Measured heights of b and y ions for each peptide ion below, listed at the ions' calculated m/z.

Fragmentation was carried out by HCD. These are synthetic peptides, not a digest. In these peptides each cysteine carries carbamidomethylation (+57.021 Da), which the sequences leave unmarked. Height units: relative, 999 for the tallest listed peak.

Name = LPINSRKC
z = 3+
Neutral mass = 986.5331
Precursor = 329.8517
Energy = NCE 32
        mz  INTENSITY Annotation
   179.048         80       y(1)
   211.144         90       b(2)
   307.143         80       y(2)
   332.663        130     y(5)++
   389.205        130     y(6)++
   437.732         70     y(7)++
   463.245         30       y(3)
   550.277        210       y(4)
   664.320        999       y(5)
   777.404        430       y(6)

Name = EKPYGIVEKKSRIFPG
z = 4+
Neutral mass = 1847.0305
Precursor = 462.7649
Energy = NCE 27
        mz  INTENSITY Annotation
   173.092        462       y(2)
   258.145         32       b(2)
   320.160         43       y(3)
   387.564        150   y(10)+++
   402.740         21     y(7)++
   425.259         64   y(11)+++
   444.266         54   y(12)+++
   466.787        204     y(8)++
   530.972        795   y(14)+++
   531.309        988     y(9)++
   559.323        107   b(14)+++
   573.670         54   y(15)+++
   575.282        129       b(5)
   580.843        999    y(10)++
   637.385        107    y(11)++
   665.896        290    y(12)++
   676.378         86       y(6)
   688.366         43       b(6)
   747.427        107    y(13)++
   804.473         75       y(7)
   932.568         21       y(8)

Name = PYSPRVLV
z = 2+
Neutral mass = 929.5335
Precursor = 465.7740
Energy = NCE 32
        mz  INTENSITY Annotation
   118.086         40       y(1)
   231.170         20       y(2)
   261.123        170       b(2)
   301.158         30     b(5)++
   348.155         50       b(3)
   350.692         20     b(6)++
   407.235         30     b(7)++
   486.340         30       y(4)
   583.393        300       y(5)
   601.309         20       b(5)
   670.425        999       y(6)
   700.378         20       b(6)
   813.462         30       b(7)
   833.488        839       y(7)

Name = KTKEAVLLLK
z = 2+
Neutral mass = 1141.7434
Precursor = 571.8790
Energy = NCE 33
        mz  INTENSITY Annotation
   147.113        999       y(1)
   230.150        134       b(2)
   260.197        418       y(2)
   358.245         60       b(3)
   373.281        119       y(3)
   385.742         75     b(7)++
   442.284         60     b(8)++
   457.308         89     y(8)++
   486.365        134       y(4)
   487.287         30       b(4)
   498.826         30     b(9)++
   507.832         60     y(9)++
   558.325         75       b(5)
   585.433         60       y(5)
   656.471        164       y(6)
   657.393        134       b(6)
   770.477        358       b(7)
   785.513        283       y(7)
   883.561        522       b(8)
   913.608        403       y(8)
  1014.656        358       y(9)

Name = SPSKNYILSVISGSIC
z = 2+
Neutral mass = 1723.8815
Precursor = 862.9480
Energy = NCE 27
        mz  INTENSITY Annotation
   179.048        999       y(1)
   185.092         30       b(2)
   272.124         20       b(3)
   292.133        769       y(2)
   379.165        160       y(3)
   400.219         80       b(4)
   436.186        270       y(4)
   452.250         10     b(8)++
   495.766         90     b(9)++
   514.262         80       b(5)
   523.218        819       y(5)
   545.301        220    b(10)++
   601.843        270    b(11)++
   636.302        569       y(6)
   645.359        210    b(12)++
   673.869         50    b(13)++
   677.325        200       b(6)
   717.385        190    b(14)++
   735.371        120       y(7)
   773.927         40    b(15)++
   790.409        509       b(7)
   819.432         30    y(15)++
   822.403        210       y(8)
   903.493        629       b(8)
   935.487        170       y(9)
   990.525        250       b(9)
  1048.571         30      y(10)
  1089.594        619      b(10)
  1202.678        599      b(11)
  1211.634         20      y(11)
  1289.710        180      b(12)
  1346.731        100      b(13)
  1433.763        200      b(14)
  1540.804         20      y(14)
  1546.848         80      b(15)

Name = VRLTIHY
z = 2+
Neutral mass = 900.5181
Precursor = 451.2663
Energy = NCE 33
        mz  INTENSITY Annotation
   182.081        160       y(1)
   256.177         30       b(2)
   319.140        280       y(2)
   360.729        170     b(6)++
   432.224         10       y(3)
   470.309        240       b(4)
   583.393        999       b(5)
   646.356         20       y(5)
   720.452        120       b(6)

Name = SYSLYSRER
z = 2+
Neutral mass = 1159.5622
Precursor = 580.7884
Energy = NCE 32
        mz  INTENSITY Annotation
   175.119        999       y(1)
   251.103        999       b(2)
   274.151         50     y(4)++
   304.162        160       y(2)
   338.135        719       b(3)
   355.683        130     y(5)++
   412.225        200     y(6)++
   451.219         60       b(4)
   455.741        619     y(7)++
   460.263         30       y(3)
   537.272        310     y(8)++
   547.295        180       y(4)
   614.282         20       b(5)
   710.358        250       y(5)
   823.442         90       y(6)
   857.415        100       b(7)
   910.474        260       y(7)
   986.458        240       b(8)